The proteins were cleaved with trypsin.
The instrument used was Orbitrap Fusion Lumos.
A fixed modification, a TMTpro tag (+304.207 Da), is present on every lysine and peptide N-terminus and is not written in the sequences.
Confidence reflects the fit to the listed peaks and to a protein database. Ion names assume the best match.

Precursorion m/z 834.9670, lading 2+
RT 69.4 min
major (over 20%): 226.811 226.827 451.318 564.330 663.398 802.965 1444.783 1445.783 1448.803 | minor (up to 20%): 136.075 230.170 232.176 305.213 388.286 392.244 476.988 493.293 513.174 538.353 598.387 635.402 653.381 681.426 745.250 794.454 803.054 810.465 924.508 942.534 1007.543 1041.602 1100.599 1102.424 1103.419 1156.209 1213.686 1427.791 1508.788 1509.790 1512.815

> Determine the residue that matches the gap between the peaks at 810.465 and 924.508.
Delta = 114.043; match: asparagine (N) (residue mass 114.043).

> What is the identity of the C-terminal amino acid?
K, lysine.

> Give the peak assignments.
802.965 [precursor-64^2], 451.318 [y1], 663.398 [b4], 564.330 [b3], 924.508 [b6], 810.465 [b5], 942.534 [y5-64], 392.244 [b1], 305.213 [tag ion], 635.402 [a4], 598.387 [y2], 681.426 [y3-64], 1007.543 [b7-64], 493.293 [b2], 1213.686 [y8-64], 1041.602 [y6-64]

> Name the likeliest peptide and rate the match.
STAVFNM(ox)FK
Certainty: 99%

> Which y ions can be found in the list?
y1 and y2.

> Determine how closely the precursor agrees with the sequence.
Calculated m/z: 834.9674; error: -0.5 ppm.

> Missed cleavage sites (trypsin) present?
Zero missed sites.

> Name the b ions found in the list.
b1, b2, b3, b4, b5 and b6.